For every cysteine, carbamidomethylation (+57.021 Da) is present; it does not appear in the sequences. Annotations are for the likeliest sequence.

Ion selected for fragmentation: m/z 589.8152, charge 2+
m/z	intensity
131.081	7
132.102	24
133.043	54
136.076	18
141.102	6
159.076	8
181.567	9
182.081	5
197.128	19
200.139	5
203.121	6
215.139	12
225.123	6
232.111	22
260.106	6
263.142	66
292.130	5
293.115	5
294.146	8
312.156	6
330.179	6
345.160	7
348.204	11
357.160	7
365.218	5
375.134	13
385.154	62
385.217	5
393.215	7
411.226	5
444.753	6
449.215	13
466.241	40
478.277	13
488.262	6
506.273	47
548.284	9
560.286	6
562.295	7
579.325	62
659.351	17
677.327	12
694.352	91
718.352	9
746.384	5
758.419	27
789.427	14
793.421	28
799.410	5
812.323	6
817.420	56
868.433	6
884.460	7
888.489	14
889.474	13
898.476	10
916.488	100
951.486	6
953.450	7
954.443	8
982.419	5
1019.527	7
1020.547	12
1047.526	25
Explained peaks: b9 = 916.488, y2 = 263.142, b8 = 817.420, b5 = 506.273, b10 = 1047.526, y1 = 132.102, int PIHPDV = 659.351, a9 = 888.489, a8 = 789.427, a5 = 478.277, int HPDV = 449.215, y9 = 1020.547, int PIH = 348.204, b9-H2O = 898.476, b7 = 718.352, b2 = 159.076, a2 = 131.081, a10 = 1019.527, int PDV = 312.156, b5-H2O = 488.262, int PIHPD = 560.286, int PDVV = 411.226, b8-H2O = 799.410
Match: ASPIHPDVVML (secure, 99%)
Monoisotopic mass: 1177.6165 Da
Mass error: -0.6 ppm
Explained intensity: 43%
Bonds covered: 6 of 10
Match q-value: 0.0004
Protein: Excitatory amino acid transporter 2 (SLC1A2, P43004)
Position in protein: 67-77
Taxon: Homo sapiens
Neutral mass: 1177.616 Da
Order not shown by the fragments: A1-S2, P3-H5, P6-D7

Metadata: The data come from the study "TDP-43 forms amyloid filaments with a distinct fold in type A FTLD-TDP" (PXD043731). The analysed material came from Homo sapiens. The enzyme used for digestion was chymotrypsin. Acquired on Orbitrap Eclipse with HCD.